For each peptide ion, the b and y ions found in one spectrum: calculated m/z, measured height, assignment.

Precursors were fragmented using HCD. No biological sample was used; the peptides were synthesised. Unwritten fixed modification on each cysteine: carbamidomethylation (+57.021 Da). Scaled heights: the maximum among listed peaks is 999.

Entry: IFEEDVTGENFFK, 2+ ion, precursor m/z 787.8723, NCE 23
mass_to_charge=147.113 ab=113 id=y1
mass_to_charge=261.160 ab=681 id=b2
mass_to_charge=294.181 ab=145 id=y2
mass_to_charge=390.202 ab=290 id=b3
mass_to_charge=441.250 ab=57 id=y3
mass_to_charge=519.245 ab=176 id=b4
mass_to_charge=555.293 ab=118 id=y4
mass_to_charge=593.275 ab=37 id=y10^2
mass_to_charge=634.272 ab=312 id=b5
mass_to_charge=657.796 ab=235 id=y11^2
mass_to_charge=684.335 ab=83 id=y5
mass_to_charge=731.330 ab=309 id=y12^2
mass_to_charge=733.340 ab=245 id=b6
mass_to_charge=741.357 ab=633 id=y6
mass_to_charge=834.388 ab=161 id=b7
mass_to_charge=842.404 ab=999 id=y7
mass_to_charge=891.409 ab=30 id=b8
mass_to_charge=941.473 ab=417 id=y8
mass_to_charge=1020.452 ab=50 id=b9
mass_to_charge=1056.500 ab=488 id=y9
mass_to_charge=1134.495 ab=37 id=b10
mass_to_charge=1185.542 ab=519 id=y10
mass_to_charge=1281.563 ab=58 id=b11
mass_to_charge=1314.585 ab=883 id=y11
mass_to_charge=1428.632 ab=34 id=b12
mass_to_charge=1461.653 ab=132 id=y12

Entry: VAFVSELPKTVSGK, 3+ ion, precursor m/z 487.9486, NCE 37
mass_to_charge=147.113 ab=64 id=y1
mass_to_charge=171.113 ab=265 id=b2
mass_to_charge=204.134 ab=59 id=y2
mass_to_charge=291.166 ab=155 id=y3
mass_to_charge=318.181 ab=66 id=b3
mass_to_charge=358.719 ab=101 id=y7^2
mass_to_charge=390.235 ab=73 id=y4
mass_to_charge=415.261 ab=80 id=y8^2
mass_to_charge=479.782 ab=20 id=y9^2
mass_to_charge=491.282 ab=187 id=y5
mass_to_charge=523.298 ab=192 id=y10^2
mass_to_charge=572.832 ab=93 id=y11^2
mass_to_charge=619.377 ab=79 id=y6
mass_to_charge=646.366 ab=36 id=y12^2
mass_to_charge=681.885 ab=15 id=y13^2
mass_to_charge=716.430 ab=999 id=y7
mass_to_charge=829.514 ab=179 id=y8
mass_to_charge=958.557 ab=94 id=y9
mass_to_charge=1045.589 ab=418 id=y10
mass_to_charge=1144.657 ab=70 id=y11

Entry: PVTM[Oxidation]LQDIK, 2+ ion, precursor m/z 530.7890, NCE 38
mass_to_charge=147.113 ab=999 id=y1
mass_to_charge=197.128 ab=757 id=b2
mass_to_charge=260.197 ab=891 id=y2
mass_to_charge=298.176 ab=364 id=b3
mass_to_charge=375.224 ab=227 id=y3
mass_to_charge=432.728 ab=35 id=y7^2
mass_to_charge=445.212 ab=225 id=b4
mass_to_charge=503.282 ab=197 id=y4
mass_to_charge=558.296 ab=130 id=b5
mass_to_charge=616.366 ab=240 id=y5
mass_to_charge=686.354 ab=57 id=b6
mass_to_charge=763.402 ab=149 id=y6
mass_to_charge=864.450 ab=455 id=y7
mass_to_charge=963.518 ab=527 id=y8

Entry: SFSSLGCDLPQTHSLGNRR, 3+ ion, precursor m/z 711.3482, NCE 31
mass_to_charge=175.119 ab=116 id=y1
mass_to_charge=235.108 ab=196 id=b2
mass_to_charge=322.140 ab=54 id=b3
mass_to_charge=420.233 ab=16 id=y7^2
mass_to_charge=583.313 ab=175 id=y10^2
mass_to_charge=639.855 ab=443 id=y11^2
mass_to_charge=697.368 ab=160 id=y12^2
mass_to_charge=777.384 ab=167 id=y13^2
mass_to_charge=805.894 ab=999 id=y14^2
mass_to_charge=862.436 ab=222 id=y15^2
mass_to_charge=905.952 ab=241 id=y16^2
mass_to_charge=949.469 ab=552 id=y17^2

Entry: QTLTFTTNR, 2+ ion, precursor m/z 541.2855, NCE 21
mass_to_charge=175.119 ab=33 id=y1
mass_to_charge=230.114 ab=316 id=b2
mass_to_charge=289.162 ab=87 id=y2
mass_to_charge=319.666 ab=17 id=y5^2
mass_to_charge=343.198 ab=104 id=b3
mass_to_charge=370.190 ab=131 id=y6^2
mass_to_charge=390.210 ab=311 id=y3
mass_to_charge=426.732 ab=95 id=y7^2
mass_to_charge=444.245 ab=76 id=b4
mass_to_charge=477.256 ab=12 id=y8^2
mass_to_charge=491.257 ab=999 id=y4
mass_to_charge=591.314 ab=19 id=b5
mass_to_charge=638.326 ab=920 id=y5
mass_to_charge=692.361 ab=5 id=b6
mass_to_charge=739.373 ab=658 id=y6
mass_to_charge=852.457 ab=464 id=y7
mass_to_charge=953.505 ab=62 id=y8

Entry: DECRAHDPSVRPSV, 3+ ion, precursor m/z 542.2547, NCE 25
mass_to_charge=118.086 ab=7 id=y1
mass_to_charge=245.077 ab=17 id=b2
mass_to_charge=302.171 ab=8 id=y3
mass_to_charge=371.216 ab=280 id=y7^2
mass_to_charge=385.156 ab=126 id=b6^2
mass_to_charge=405.107 ab=3 id=b3
mass_to_charge=428.730 ab=44 id=y8^2
mass_to_charge=442.669 ab=999 id=b7^2
mass_to_charge=458.272 ab=10 id=y4
mass_to_charge=491.196 ab=15 id=b8^2
mass_to_charge=497.259 ab=18 id=y9^2
mass_to_charge=532.778 ab=11 id=y10^2
mass_to_charge=534.712 ab=17 id=b9^2
mass_to_charge=557.341 ab=22 id=y5
mass_to_charge=561.209 ab=5 id=b4
mass_to_charge=610.828 ab=7 id=y11^2
mass_to_charge=632.246 ab=13 id=b5
mass_to_charge=644.373 ab=26 id=y6
mass_to_charge=662.297 ab=7 id=b11^2
mass_to_charge=690.844 ab=34 id=y12^2
mass_to_charge=741.425 ab=350 id=y7
mass_to_charge=754.339 ab=5 id=b13^2
mass_to_charge=769.305 ab=26 id=b6
mass_to_charge=856.452 ab=38 id=y8
mass_to_charge=884.332 ab=76 id=b7

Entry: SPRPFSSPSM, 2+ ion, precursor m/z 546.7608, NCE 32
mass_to_charge=150.058 ab=211 id=y1
mass_to_charge=185.092 ab=228 id=b2
mass_to_charge=237.090 ab=122 id=y2
mass_to_charge=293.161 ab=14 id=b5^2
mass_to_charge=334.143 ab=464 id=y3
mass_to_charge=341.193 ab=102 id=b3
mass_to_charge=380.193 ab=15 id=b7^2
mass_to_charge=421.175 ab=44 id=y4
mass_to_charge=428.719 ab=45 id=b8^2
mass_to_charge=472.235 ab=31 id=b9^2
mass_to_charge=585.314 ab=103 id=b5
mass_to_charge=672.346 ab=149 id=b6
mass_to_charge=752.328 ab=17 id=y7
mass_to_charge=759.378 ab=999 id=b7
mass_to_charge=943.463 ab=273 id=b9

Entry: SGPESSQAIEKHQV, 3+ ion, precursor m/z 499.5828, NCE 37
mass_to_charge=118.086 ab=78 id=y1
mass_to_charge=145.061 ab=378 id=b2
mass_to_charge=242.114 ab=139 id=b3
mass_to_charge=246.145 ab=225 id=y2
mass_to_charge=371.156 ab=85 id=b4
mass_to_charge=383.204 ab=999 id=y3
mass_to_charge=412.735 ab=57 id=y7^2
mass_to_charge=458.188 ab=57 id=b5
mass_to_charge=476.764 ab=25 id=y8^2
mass_to_charge=511.299 ab=375 id=y4
mass_to_charge=520.280 ab=109 id=y9^2
mass_to_charge=563.796 ab=213 id=y10^2
mass_to_charge=628.318 ab=155 id=y11^2
mass_to_charge=640.341 ab=674 id=y5
mass_to_charge=676.844 ab=22 id=y12^2
mass_to_charge=753.425 ab=431 id=y6
mass_to_charge=824.462 ab=418 id=y7
mass_to_charge=952.521 ab=52 id=y8
mass_to_charge=1039.553 ab=69 id=y9
mass_to_charge=1126.585 ab=61 id=y10

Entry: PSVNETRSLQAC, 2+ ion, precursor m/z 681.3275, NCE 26
mass_to_charge=179.048 ab=705 id=y1
mass_to_charge=185.092 ab=482 id=b2
mass_to_charge=250.086 ab=937 id=y2
mass_to_charge=556.788 ab=733 id=b10^2
mass_to_charge=592.307 ab=960 id=b11^2
mass_to_charge=835.409 ab=552 id=y7
mass_to_charge=1078.495 ab=999 id=y9
mass_to_charge=1112.569 ab=818 id=b10
mass_to_charge=1177.563 ab=970 id=y10
mass_to_charge=1183.607 ab=631 id=b11
mass_to_charge=1264.595 ab=810 id=y11